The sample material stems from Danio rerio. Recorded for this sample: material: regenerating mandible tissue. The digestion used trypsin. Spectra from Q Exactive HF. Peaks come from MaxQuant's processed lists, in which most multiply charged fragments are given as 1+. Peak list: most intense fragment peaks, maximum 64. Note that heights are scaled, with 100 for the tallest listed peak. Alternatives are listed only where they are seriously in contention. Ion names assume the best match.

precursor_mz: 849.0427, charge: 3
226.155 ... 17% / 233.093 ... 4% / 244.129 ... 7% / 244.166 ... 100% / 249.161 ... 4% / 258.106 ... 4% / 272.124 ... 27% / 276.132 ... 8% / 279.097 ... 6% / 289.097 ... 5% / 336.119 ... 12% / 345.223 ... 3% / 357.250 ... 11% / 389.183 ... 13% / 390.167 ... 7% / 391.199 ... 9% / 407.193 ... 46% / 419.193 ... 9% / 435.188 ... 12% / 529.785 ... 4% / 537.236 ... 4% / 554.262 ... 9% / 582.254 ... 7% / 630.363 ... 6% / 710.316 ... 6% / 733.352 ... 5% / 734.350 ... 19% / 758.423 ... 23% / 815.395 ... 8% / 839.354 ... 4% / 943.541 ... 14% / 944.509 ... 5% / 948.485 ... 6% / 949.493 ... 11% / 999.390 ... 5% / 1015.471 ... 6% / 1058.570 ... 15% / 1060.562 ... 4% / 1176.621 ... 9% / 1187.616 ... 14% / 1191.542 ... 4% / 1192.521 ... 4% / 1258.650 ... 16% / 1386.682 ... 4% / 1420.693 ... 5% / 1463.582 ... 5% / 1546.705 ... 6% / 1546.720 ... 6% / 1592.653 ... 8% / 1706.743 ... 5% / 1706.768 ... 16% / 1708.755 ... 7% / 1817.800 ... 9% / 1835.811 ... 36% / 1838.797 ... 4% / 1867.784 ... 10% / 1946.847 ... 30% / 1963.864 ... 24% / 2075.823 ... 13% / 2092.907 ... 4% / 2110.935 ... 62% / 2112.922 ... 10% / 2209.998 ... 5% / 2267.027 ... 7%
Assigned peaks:
226.155  y2-H2O
244.166  y2
289.097  int GAC[Carbamidomethyl]
357.250  y3
630.363  y5
758.423  y7
944.509  y8
1191.542  y20^2+
1946.847  y16-H2O
2075.823  b17
Assignment: YNGVFQEC[Carbamidomethyl]C[Carbamidomethyl]QAEDK[Carboxymethyl]GAC[Carbamidomethyl]LLPK
ID confidence: outside chance, 25%
Other candidates: [Carboxymethyl]-YNGVFQEC[Carbamidomethyl]C[Carbamidomethyl]QAEDKGAC[Carbamidomethyl]LLPK (outside chance, 5%)
Precursor neutral mass: 2544.106 Da